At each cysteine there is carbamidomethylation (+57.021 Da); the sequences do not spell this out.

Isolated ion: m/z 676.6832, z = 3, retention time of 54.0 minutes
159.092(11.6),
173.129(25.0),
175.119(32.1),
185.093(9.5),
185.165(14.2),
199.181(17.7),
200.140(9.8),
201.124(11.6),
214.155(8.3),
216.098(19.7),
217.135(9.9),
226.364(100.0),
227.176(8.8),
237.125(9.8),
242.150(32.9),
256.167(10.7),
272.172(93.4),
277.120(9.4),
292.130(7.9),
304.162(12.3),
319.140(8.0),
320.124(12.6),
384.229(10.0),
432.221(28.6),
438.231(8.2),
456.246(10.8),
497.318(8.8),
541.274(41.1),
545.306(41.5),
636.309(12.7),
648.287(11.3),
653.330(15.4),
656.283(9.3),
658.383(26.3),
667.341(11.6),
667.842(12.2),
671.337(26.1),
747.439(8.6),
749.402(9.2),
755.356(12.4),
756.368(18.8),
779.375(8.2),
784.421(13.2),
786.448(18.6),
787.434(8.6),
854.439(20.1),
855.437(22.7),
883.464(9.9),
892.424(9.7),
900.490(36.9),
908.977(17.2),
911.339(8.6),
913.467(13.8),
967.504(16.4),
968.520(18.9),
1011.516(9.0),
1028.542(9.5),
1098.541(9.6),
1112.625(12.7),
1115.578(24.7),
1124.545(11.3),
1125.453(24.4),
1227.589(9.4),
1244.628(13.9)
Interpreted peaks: 175.12 y1+; 304.16 y2+; 432.22 y3+; 545.31 y4+; 658.38 y5+; 786.45 y6+; 900.49 y7+; 1028.54 y8+; 1115.58 y9+; 1244.63 y10+; 185.09 b2+; 456.25 b5+; 671.34 b7+; 784.42 b8+; 913.47 b9+; 883.46 y7-NH3+; 1011.52 y8-NH3+; 1227.59 y10-NH3+; 438.23 b5-H2O+; 653.33 b7-H2O+
Top hit: PSASLSQLESQNQLLQER, very high
Modified residues: none | Chemical formula: C84H142N26O32 | Calculated monoisotopic mass: 2027.0283 Da | Error: -0.3 ppm | Share of listed intensity explained: 32% | Bonds covered: 13 of 17 | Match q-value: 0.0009 | From protein: Cingulin (CGN, Q9P2M7) | Protein positions: 1043-1060 | Protein's organism: Homo sapiens | Residues the ladder does not order: P1-S2, A3-L5, S6-Q7

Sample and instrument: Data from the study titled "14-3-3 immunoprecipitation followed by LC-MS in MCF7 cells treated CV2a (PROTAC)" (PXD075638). Organism of origin: Homo sapiens. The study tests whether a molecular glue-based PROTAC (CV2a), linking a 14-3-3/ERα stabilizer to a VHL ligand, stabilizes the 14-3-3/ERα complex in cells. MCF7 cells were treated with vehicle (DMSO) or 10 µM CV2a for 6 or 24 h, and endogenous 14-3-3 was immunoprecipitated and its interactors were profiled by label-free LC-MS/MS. Conditions of this sample: strain: MCF7; material: cells; extract: pan-14-3-3 immunoprecipitation. Digestion: trypsin. Measured on Orbitrap Exploris 480 (HCD).